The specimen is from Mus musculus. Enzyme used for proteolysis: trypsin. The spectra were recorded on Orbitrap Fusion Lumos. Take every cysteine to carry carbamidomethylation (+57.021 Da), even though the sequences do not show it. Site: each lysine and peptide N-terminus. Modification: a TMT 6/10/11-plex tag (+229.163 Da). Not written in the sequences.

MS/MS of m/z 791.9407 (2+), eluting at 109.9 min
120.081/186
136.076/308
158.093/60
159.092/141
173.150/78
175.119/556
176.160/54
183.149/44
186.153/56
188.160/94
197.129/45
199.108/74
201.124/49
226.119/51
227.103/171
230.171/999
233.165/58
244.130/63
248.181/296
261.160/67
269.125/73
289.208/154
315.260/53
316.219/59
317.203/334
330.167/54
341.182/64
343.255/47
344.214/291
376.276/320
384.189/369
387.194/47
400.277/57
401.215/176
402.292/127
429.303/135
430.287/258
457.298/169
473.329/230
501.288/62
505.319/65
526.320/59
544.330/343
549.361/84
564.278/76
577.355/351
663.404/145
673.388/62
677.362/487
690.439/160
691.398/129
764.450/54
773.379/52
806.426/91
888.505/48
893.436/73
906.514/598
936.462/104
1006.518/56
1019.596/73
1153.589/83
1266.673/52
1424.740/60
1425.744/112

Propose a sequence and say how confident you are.
SLFLTDLYPER
Match confidence: 99%

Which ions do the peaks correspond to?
{"imm. F": 120.081, "imm. Y": 136.076, "y1-NH3": 158.093, "y1": 175.119, "int. PE-CO": 199.108, "int. PE": 227.103, "tag ion": 230.171, "int. LF-CO": 233.165, "int. LF": 261.160, "a1": 289.208, "b1": 317.203, "int. LTD": 330.167, "y3-NH3": 384.189, "y3": 401.215, "a2": 402.292, "b2": 430.287, "a3": 549.361, "y4": 564.278, "b3": 577.355, "y5": 677.362, "b4": 690.439, "b6-H2O": 888.505, "y7": 893.436, "b6": 906.514, "y8": 1006.518, "b7": 1019.596, "y9": 1153.589, "y10": 1266.673}